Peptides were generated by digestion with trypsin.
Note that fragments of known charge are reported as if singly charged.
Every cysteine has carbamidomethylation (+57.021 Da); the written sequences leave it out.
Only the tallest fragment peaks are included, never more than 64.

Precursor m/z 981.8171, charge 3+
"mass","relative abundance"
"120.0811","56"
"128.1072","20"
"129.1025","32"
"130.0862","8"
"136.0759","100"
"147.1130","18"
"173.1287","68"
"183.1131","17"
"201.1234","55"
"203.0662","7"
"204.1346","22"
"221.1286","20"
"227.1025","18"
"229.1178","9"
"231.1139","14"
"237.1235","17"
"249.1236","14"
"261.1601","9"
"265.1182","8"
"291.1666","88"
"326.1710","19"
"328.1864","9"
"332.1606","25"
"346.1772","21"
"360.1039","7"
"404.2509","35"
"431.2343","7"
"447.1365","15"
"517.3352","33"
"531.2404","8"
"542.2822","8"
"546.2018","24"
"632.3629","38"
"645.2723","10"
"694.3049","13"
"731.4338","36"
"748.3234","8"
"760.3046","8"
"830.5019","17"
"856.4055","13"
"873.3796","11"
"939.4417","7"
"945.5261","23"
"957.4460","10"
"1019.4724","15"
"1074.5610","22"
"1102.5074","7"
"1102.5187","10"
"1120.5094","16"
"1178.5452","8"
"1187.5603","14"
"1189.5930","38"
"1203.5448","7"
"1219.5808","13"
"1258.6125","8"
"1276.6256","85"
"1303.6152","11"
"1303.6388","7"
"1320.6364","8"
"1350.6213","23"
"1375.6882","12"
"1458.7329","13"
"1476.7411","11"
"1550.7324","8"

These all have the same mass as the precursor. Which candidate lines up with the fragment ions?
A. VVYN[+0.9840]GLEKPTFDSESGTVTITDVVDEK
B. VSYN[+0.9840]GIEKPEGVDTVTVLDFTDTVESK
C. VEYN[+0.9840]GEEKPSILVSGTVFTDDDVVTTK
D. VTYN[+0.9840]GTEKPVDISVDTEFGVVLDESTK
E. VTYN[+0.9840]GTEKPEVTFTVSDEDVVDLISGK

Answer: E, VTYN[+0.9840]GTEKPEVTFTVSDEDVVDLISGK.

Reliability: 95%
Peak annotations: 120.0811 = imm F | 129.1025 = y1-18 | 130.0862 = y1-17 | 136.0759 = imm Y | 147.1130 = y1 | 173.1287 = a2 | 183.1131 = b2-18 | 201.1234 = b2 | 203.0662 = int(SD) | 204.1346 = y2 | 221.1286 = int(TF-28) | 227.1025 = int(PE) | 229.1178 = int(EV) | 231.1139 = int(TF-18) | 237.1235 = int(TY-28) | 249.1236 = int(TF) | 265.1182 = int(TY) | 291.1666 = y3 | 326.1710 = int(PEV) | 328.1864 = int(VDL) | 346.1772 = b3-18 | 360.1039 = int(DED) | 404.2509 = y4 | 447.1365 = int(SDED) | 517.3352 = y5 | 632.3629 = y6 | 731.4338 = y7 | 748.3234 = b7-18 | 830.5019 = y8 | 945.5261 = y9 | 1074.5610 = y10 | 1102.5074 = b10-18 | 1120.5094 = b10 | 1189.5930 = y11 | 1219.5808 = b11 | 1258.6125 = y12-18 | 1276.6256 = y12 | 1303.6152 = b12-17 | 1320.6364 = b12 | 1375.6882 = y13 | 1458.7329 = y14-18 | 1476.7411 = y14 | 1550.7324 = b14-18